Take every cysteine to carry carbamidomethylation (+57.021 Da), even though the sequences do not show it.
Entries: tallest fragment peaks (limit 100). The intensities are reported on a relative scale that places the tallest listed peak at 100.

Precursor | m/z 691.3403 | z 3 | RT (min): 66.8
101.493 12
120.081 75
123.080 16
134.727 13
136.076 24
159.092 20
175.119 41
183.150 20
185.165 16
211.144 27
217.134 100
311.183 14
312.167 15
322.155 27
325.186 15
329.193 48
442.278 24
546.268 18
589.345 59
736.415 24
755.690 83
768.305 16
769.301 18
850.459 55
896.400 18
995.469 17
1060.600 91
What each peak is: 120.081 (F immonium) | 136.076 (Y immonium) | 159.092 (W immonium) | 175.119 (y1) | 183.150 (int PL-28) | 211.144 (int PL) | 311.183 (y3-18) | 312.167 (y3-17) | 322.155 (a2) | 325.186 (int PLN) | 329.193 (y3) | 442.278 (y4) | 589.345 (y5) | 736.415 (y6) | 768.305 (b6) | 850.459 (y7) | 1060.600 (y9)
Assignment: WYAEAM(+15.99)PFPLNFFLPGR
Assignment confidence: firm
PTMs: oxidation on M6
Elemental formula: C102H138N22O23S
Calculated monoisotopic mass: 2071.0026 Da
Error: -1.7 ppm
Share of listed intensity explained: 66%
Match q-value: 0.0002
Source protein: Metaxin-1 (MTX1, Q13505)
Protein positions: 275-291
Measured neutral mass: 2070.999 Da
Order taken from the database: W1-M6, P7-F8, P9-L10, P15-G16

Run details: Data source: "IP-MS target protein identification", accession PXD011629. Sample details: material: SDS-PAGE gel band of immunoprecipitate; treatment: immunoprecipitation with monoclonal antibody; extract: antibody pull-down, in-gel digest. Proteins were subjected to digestion with trypsin. Fragment ions were generated by HCD.